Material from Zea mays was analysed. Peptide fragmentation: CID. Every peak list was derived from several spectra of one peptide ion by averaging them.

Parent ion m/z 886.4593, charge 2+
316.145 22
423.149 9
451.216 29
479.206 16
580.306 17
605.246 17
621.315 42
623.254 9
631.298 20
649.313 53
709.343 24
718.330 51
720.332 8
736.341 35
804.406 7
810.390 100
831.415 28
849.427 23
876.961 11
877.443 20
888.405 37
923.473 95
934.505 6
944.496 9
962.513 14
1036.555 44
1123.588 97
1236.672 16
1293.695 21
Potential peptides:
#1 LSDYGLSIITEEIYR - 99%
Modified residues: none; Monoisotopic mass: 1770.9040 Da; Share of listed intensity explained: 90%; Backbone bonds with an ion: 9 of 14
Annotation:
| m/z | ion |
|---|---|
| 810.390 | y(6) |
| 1123.588 | y(9) |
| 923.473 | y(7) |
| 649.313 | b(6) |
| 718.330 | b(7)-H2O |
| 1036.555 | y(8) |
| 621.315 | a(6) |
| 736.341 | b(7) |
| 451.216 | a(4) |
| 831.415 | b(8)-H2O |
| 709.343 | y(5) |
| 849.427 | b(8) |
| 316.145 | b(3) |
| 1293.695 | y(11) |
| 631.298 | b(6)-H2O |
| 877.443 | precursor-H2O^2 |
| 580.306 | y(4) |
| 1236.672 | y(10) |
| 479.206 | b(4) |
| 962.513 | b(9) |
| 423.149 | int(SDYG) |
| 944.496 | b(9)-H2O |
| 934.505 | a(9) |